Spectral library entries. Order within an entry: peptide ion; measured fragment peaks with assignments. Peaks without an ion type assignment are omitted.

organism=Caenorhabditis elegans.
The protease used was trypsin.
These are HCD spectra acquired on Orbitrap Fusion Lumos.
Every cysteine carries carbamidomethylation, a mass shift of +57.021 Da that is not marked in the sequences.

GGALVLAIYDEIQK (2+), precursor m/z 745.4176
(136.076 277) "immonium Y"; (186.088 471) "b3"; (245.077 176) "internal DE"
(257.163 298) "y2-H2O"; (258.145 257) "y2-NH3"; (271.178 665) "a4"
(275.171 282) "y2"; (284.198 264) "internal ALV"; (299.173 999) "b4"
(370.248 362) "y3-H2O"; (388.259 241) "y3"; (398.242 625) "b5"
(517.297 266) "y4"; (521.229 291) "internal IYDE"; (632.335 206) "y5"
(795.391 441) "y6"; (796.396 451) "y6 13C"; (908.478 521) "y7"
(979.513 718) "y8"; (1092.600 702) "y9"; (1191.669 353) "y10"
Confidence in the match: 99%

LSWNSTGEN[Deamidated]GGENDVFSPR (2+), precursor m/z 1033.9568
(159.092 559) "immonium W"; (175.120 202) "y1"; (272.172 293) "y2"
(301.133 144) "internal WN"; (359.206 326) "y3"; (388.163 190) "internal SWN"
(506.273 314) "y4"; (605.343 441) "y5"; (834.412 194) "y7"
(1077.502 999) "y10"; (1175.493 187) "y11-NH3"; (1192.528 639) "y11"
(1193.530 733) "y11 13C"; (1378.590 486) "y13"; (1379.597 606) "y13 13C"
(1479.652 200) "y14"; (1566.672 277) "y15"; (1567.685 347) "y15 13C"
Confidence in the match: 99%